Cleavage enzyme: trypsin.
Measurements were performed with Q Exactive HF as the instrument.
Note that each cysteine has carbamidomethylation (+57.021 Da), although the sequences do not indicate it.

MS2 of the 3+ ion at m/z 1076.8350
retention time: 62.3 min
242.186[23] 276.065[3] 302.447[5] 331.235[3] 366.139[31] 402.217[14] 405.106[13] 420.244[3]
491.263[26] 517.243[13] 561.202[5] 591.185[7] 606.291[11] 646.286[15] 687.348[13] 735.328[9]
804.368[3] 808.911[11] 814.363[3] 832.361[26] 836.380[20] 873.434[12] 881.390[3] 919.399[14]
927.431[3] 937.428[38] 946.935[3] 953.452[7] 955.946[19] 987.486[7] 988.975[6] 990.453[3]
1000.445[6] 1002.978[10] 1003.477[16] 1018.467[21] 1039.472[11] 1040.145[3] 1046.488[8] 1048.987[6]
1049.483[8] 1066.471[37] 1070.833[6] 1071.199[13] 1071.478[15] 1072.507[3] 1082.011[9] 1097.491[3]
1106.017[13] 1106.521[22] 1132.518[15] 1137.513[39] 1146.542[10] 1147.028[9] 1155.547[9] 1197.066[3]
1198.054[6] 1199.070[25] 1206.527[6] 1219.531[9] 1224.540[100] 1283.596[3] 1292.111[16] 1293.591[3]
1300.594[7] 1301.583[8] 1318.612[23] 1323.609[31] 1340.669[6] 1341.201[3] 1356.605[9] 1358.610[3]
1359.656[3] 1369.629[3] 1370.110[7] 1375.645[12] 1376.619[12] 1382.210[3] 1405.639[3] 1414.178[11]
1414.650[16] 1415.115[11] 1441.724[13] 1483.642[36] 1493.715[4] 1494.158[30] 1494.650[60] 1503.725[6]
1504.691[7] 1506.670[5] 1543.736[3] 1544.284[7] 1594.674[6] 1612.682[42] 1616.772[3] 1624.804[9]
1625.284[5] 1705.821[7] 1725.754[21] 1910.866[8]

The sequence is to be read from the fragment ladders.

The 3+ precursor at m/z 1076.8350 corresponds to a neutral mass of 3227.483 Da.

y ladder, read from the C-terminal end, beginning with water plus a proton (19.018):
y? 331.235: +312.217 = maybe R + R
y? 491.263: +160.028 = C(+57.02)
y? 606.291: +115.028 = D
y? 735.328: +129.037 = E
y? 836.380: +101.052 = T
y? 937.428: +101.048 = T
y? 1066.471: +129.043 = E
y? 1137.513: +71.042 = A
y? 1224.540: +87.027 = S
y? 1323.609: +99.069 = V
y? 1483.642: +160.033 = C(+57.02)
y? 1612.682: +129.040 = E
y? 1725.754: +113.072 = L/I
y? 1910.866: +185.112 = tentatively G + K, order unknown
From the last y ion to the intact peptide (MH+): 1317.62 = a gap (residues unknown)

b series, N-terminal end first, starting from the mass of a proton (1.007):
b2 242.186: +241.179 = tentatively K + L/I, order unknown
b3 402.217: +160.031 = C(+57.02)
b4 517.243: +115.026 = D
b5 646.286: +129.043 = E
b6 832.361: +186.075 = W
b7 919.399: +87.038 = S
b8 1018.467: +99.068 = V
b9 1132.518: +114.051 = N
b10 1219.531: +87.013 = S
b11 1318.612: +99.081 = V
b12 1375.645: +57.033 = G
b13 1503.725: +128.080 = K

What the steps support is <241.179>CDEWSVNSVGKLECVSAETTEDC<312.217>; they leave the rest open. L stands for leucine or isoleucine, which have the same mass.

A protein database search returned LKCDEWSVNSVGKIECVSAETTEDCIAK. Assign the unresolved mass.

- LK: calculated 241.179, observed 241.179
- IAK: calculated 312.216, observed 312.217
Its calculated mass is 3227.478 Da, and the precursor gives 3227.483.

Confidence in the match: 0.99
Peak identities: b2 (242.19) | int CD (276.07) | y3 (331.24) | b3 (402.22) | int CDE (405.11) | y4 (491.26) | b4 (517.24) | int CDEW (591.19) | y5 (606.29) | b5 (646.29) | y6 (735.33) | a6 (804.37) | b14++ (808.91) | b6-H2O (814.36) | b6 (832.36) | y7 (836.38) | b15++ (873.43) | b7 (919.40) | y16++ (927.43) | y8 (937.43) | y17-H2O++ (946.94) | b16++ (953.45) | y17++ (955.95) | b8-H2O (1000.45) | b17++ (1002.98) | b17++ 13C (1003.48) | b8 (1018.47) | b18++ (1046.49) | y19++ (1048.99) | y19++ 13C (1049.48) | y9 (1066.47) | precursor-H2O+++ (1070.83) | b19++ (1082.01) | y20-NH3++ (1097.49) | y20++ (1106.02) | y20++ 13C (1106.52) | b9 (1132.52) | y10 (1137.51) | b20++ (1146.54) | y21-NH3++ (1147.03) | y21++ (1155.55) | b21++ (1197.07) | y22++ (1199.07) | y11-H2O (1206.53) | b10 (1219.53) | y11 (1224.54) | y23-NH3++ (1283.60) | y23++ (1292.11) | b11-H2O (1300.59) | b11-NH3 (1301.58) | b11 (1318.61) | y12 (1323.61) | y24++ (1356.61) | b12-NH3 (1358.61) | b24++ (1369.63) | b12 (1375.65) | y25-NH3++ (1405.64) | y13 (1483.64) | y26++ (1494.16) | y26++ 13C (1494.65) | b13 (1503.73) | y14-H2O (1594.67) | y14 (1612.68) | y15 (1725.75) | y17 (1910.87)